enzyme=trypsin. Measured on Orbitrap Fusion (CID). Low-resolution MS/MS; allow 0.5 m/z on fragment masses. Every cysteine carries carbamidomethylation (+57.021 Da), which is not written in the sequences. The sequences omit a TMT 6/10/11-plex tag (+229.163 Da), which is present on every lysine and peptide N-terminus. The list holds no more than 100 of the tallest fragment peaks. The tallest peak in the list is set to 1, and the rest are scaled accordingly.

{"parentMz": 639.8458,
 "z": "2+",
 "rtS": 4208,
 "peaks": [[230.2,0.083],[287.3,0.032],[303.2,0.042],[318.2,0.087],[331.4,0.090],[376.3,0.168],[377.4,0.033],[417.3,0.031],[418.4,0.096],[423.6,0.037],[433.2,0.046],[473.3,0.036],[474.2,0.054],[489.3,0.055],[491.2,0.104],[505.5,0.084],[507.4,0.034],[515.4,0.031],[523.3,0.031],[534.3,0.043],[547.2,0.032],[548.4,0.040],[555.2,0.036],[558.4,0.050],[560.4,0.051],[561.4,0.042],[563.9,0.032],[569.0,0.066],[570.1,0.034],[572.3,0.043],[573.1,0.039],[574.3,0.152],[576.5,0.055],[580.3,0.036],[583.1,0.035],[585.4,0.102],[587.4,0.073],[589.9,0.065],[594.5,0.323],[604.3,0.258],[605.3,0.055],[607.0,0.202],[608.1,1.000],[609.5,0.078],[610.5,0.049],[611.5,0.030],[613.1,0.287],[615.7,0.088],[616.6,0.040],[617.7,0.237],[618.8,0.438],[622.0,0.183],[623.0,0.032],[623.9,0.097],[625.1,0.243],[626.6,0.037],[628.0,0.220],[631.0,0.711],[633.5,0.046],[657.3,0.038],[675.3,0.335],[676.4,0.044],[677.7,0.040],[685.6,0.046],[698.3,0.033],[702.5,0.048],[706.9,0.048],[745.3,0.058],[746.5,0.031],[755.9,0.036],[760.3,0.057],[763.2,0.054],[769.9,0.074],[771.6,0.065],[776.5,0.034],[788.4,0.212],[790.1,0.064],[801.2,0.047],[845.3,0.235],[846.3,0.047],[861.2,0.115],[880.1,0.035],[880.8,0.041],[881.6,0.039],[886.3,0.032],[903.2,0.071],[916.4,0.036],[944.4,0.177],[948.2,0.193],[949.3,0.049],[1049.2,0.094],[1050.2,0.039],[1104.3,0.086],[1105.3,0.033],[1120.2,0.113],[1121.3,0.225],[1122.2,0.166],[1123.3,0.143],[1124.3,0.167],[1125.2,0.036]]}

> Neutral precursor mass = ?
The expression (m/z − 1.00728) × 2 evaluates to 1277.677 Da.

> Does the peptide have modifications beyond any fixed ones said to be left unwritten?
No modification to report.

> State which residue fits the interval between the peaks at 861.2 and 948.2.
Gap 87.0: serine (S), residue mass 87.0.

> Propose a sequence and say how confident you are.
TSWALGVCR
Confidence: very high, 99%

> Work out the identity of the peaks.
303.2 [a1]; 418.4 [b2]; 491.2 [y4]; 604.3 [b3 or y5]; 631.0 [p-H2O^2]; 675.3 [y6]; 676.4 [y6 iso1]; 788.4 [b5]; 845.3 [b6]; 846.3 [b6 iso1]; 861.2 [y7]; 944.4 [b7]; 948.2 [y8]; 949.3 [y8 iso1]

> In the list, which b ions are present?
b2, b5, b6 and b7.

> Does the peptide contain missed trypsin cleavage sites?
Count: 0.

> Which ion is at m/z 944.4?
m/z 944.4 is due to b7, that is, the first 7 residues (TSWALGV), charge 1+.